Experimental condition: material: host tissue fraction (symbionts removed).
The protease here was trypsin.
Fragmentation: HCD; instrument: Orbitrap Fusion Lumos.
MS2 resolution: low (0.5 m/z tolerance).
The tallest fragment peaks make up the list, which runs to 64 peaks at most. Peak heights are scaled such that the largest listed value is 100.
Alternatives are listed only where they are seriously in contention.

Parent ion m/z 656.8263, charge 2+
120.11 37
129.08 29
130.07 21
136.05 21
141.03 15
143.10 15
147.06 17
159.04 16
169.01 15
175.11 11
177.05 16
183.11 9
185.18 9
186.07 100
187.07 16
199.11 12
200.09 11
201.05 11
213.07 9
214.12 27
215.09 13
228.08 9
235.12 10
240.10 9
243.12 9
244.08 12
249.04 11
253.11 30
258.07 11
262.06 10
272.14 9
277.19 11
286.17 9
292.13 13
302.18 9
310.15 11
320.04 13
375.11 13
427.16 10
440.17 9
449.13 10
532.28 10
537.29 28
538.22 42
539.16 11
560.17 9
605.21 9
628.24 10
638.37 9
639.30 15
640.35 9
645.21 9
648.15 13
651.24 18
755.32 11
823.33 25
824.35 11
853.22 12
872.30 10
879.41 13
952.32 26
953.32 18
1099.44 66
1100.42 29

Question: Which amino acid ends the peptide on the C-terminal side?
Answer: K, lysine.

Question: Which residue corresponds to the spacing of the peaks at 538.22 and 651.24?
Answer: The gap comes to 113.02. The residue that fits is leucine or isoleucine (L/I), residue mass 113.08.

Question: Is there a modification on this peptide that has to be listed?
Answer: Nope.

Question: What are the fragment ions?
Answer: 147.06 = y1 +K | 262.06 = y2 +D | 375.11 = y3 +L | 538.22 = y4 +Y | 651.24 = y5 +I | 823.33 = y7 +GD | 952.32 = y8 +E | 1099.44 = y9 +F | 214.12 = b2 +NV | 129.08 = y1-H2O | 244.08 = y2-H2O | 645.21 = b6-NH3 | 186.07 = a2 | 120.11 = Imm-F | 136.05 = Imm-Y | 539.16 = y4 iso1 | 824.35 = y7 iso1 | 953.32 = y8 iso1 | 1100.42 = y9 iso1

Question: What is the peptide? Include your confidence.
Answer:
1. NVFEGDIYLDK	99%

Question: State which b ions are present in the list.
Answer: b2.